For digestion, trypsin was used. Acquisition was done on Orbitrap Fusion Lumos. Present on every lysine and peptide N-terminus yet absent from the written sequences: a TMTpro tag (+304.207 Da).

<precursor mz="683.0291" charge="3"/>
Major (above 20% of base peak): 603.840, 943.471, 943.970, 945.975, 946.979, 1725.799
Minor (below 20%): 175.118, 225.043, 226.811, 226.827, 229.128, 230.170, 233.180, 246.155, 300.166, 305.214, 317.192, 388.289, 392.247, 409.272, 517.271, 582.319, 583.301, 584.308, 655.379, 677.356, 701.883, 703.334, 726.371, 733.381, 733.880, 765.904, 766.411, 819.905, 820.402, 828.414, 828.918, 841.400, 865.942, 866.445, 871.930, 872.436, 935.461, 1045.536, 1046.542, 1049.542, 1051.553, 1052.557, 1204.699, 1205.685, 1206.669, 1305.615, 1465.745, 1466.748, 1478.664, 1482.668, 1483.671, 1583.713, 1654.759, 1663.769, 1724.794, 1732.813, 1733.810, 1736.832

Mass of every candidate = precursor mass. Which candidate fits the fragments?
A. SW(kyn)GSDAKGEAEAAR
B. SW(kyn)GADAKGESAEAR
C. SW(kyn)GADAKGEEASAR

A
Matches (b and y ions) = 16 for A, 7 for B and 7 for C.

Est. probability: 90%
Assigned peaks:
175.118: y1
246.155: y2
317.192: y3
517.271: y5
703.334: y7
1206.669: y9
603.840: y9++
1465.745: y12
733.381: y12++
828.414: y13++
392.247: b1
582.319: b2
726.371: b4
841.400: b5
765.904: b9++
865.942: b11++
229.128: y2-NH3
300.166: y3-NH3
819.905: y13-NH3++
677.356: prec-NH3+++
305.214: tag ion
733.880: y12++ isotope
766.411: b9++ isotope
820.402: y13-NH3++ isotope
828.918: y13++ isotope
866.445: b11++ isotope
1466.748: y12 isotope